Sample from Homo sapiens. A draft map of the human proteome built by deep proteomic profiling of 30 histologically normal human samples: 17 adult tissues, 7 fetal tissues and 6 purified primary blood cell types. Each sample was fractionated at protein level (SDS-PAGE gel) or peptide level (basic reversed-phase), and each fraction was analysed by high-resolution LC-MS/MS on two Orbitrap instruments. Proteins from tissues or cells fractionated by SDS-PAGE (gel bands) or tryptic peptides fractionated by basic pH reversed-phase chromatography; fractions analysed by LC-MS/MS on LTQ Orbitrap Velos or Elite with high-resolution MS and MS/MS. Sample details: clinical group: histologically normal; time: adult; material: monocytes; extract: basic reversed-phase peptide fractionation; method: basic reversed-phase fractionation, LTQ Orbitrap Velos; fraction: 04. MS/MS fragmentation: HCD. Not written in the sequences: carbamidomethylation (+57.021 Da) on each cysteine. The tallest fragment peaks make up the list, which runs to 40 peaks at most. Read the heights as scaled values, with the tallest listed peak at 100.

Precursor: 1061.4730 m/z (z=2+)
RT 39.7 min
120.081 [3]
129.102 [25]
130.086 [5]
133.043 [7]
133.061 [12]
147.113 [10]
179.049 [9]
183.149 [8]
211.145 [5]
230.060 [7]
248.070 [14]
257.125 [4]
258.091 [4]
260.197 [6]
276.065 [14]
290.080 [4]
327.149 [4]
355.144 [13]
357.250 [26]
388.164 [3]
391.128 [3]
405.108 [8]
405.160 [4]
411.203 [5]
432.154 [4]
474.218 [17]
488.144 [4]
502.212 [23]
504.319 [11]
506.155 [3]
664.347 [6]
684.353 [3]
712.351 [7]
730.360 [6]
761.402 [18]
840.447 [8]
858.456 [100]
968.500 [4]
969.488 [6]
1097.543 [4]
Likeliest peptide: GVN[Deamidated]CETSCVQQPPCFPLK
Match confidence: very likely
PTMs: deamidation on N3; Chemical formula: C89H140N24O30S3; Intensity explained: 83%; Bond coverage: 8 of 17; Residues the ladder does not order: G1-C4, E5-Q11
Matched peaks: {"F immonium": 120.08, "a2": 129.10, "y1-NH3": 130.09, "C(cam) immonium": 133.04, "y1": 147.11, "PL-CO internal": 183.15, "PL internal": 211.15, "SC-H2O internal": 230.06, "SC internal": 248.07, "QQ internal": 257.13, "PC internal": 258.09, "y2": 260.20, "N[Deamidated]C internal": 276.07, "CE internal": 290.08, "PPC internal": 355.14, "y3": 357.25, "CVQ internal": 388.16, "CET internal": 391.13, "N[Deamidated]CE internal": 405.11, "PCF internal": 405.16, "b4": 432.15, "PPCF internal": 502.21, "y4": 504.32, "N[Deamidated]CET internal": 506.16, "y5": 664.35, "PPCFPL internal": 712.35, "y6": 761.40, "y7": 858.46, "y8-NH3": 969.49, "y9-NH3": 1097.54}